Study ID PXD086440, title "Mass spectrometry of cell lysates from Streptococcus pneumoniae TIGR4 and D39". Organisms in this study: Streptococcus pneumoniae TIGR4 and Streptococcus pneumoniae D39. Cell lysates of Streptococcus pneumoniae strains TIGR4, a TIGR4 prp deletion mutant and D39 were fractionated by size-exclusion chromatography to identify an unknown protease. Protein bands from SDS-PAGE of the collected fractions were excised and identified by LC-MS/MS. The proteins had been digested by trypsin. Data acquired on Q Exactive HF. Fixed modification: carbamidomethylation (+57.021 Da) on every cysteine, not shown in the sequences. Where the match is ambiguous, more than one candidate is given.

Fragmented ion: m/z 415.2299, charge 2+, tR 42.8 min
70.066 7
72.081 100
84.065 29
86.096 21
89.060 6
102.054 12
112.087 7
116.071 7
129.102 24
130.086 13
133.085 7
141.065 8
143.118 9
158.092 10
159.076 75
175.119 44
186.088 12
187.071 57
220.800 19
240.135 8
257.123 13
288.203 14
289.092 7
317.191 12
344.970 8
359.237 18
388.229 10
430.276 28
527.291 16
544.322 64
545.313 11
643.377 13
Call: DAVNAALR [99%]
Error: -0.1 ppm; Bonds covered: 6 of 7; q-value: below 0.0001; From protein: Tryptophan synthase beta chain (trpB, Q04IY9); Location: 172-179; Protein's organism: Streptococcus pneumoniae; Order not fixed by the main ion series: D1-A2
Peaks accounted for: 175.119 is y1, 288.203 is y2, 359.237 is y3, 430.276 is y4, 544.322 is y5, 187.071 is b2, 158.092 is y1-NH3, 527.291 is y5-NH3, 159.076 is a2, 186.088 is internal NA, 257.123 is internal NAA, 72.081 is imm V, 86.096 is imm L/I, 112.087 is imm R-NH3